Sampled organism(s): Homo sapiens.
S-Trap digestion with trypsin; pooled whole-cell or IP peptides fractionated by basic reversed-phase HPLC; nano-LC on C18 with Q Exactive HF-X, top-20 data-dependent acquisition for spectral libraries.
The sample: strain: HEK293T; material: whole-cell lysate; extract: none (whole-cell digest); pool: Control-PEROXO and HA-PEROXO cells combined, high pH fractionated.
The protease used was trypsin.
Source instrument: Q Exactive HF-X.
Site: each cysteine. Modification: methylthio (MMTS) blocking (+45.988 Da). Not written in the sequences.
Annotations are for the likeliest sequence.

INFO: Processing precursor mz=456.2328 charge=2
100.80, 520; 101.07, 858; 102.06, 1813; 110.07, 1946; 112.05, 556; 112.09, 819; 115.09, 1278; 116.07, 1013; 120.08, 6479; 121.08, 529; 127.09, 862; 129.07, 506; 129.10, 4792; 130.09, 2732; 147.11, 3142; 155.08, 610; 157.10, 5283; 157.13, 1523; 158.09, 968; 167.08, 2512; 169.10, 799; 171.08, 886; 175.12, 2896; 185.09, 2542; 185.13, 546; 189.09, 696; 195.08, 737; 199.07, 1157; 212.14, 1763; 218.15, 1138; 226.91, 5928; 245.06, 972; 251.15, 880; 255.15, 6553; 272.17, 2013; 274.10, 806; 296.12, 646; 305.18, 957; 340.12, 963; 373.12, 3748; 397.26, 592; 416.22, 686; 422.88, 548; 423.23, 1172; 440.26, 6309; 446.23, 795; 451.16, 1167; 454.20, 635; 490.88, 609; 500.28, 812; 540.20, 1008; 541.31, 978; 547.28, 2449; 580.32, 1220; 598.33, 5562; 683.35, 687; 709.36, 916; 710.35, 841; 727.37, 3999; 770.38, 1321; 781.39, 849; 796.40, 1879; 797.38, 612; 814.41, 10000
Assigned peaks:
mz,ion
175.12,y1
272.17,y2
440.26,y4
541.31,y5
598.33,y6
727.37,y7
814.41,y8
185.09,b2
158.09,y1-NH3
255.15,y2-NH3
423.23,y4-NH3
580.32,y6-H2O
709.36,y7-H2O
710.35,y7-NH3
796.40,y8-H2O
797.38,y8-NH3
167.08,b2-H2O
296.12,b3-H2O
454.20,b5-H2O
157.10,a2
169.10,int. PA
274.10,int. SEG
102.06,imm. E
112.09,imm. R-NH3
Peptide: PSEGTPAPR - 99%
Modifications: none
Formula: C38H62N12O14
Precursor mass error: +0.2 ppm
Share of listed intensity explained: 51%
Protein: MICAL-like protein 1 (MICALL1, Q8N3F8)
Taxon: Homo sapiens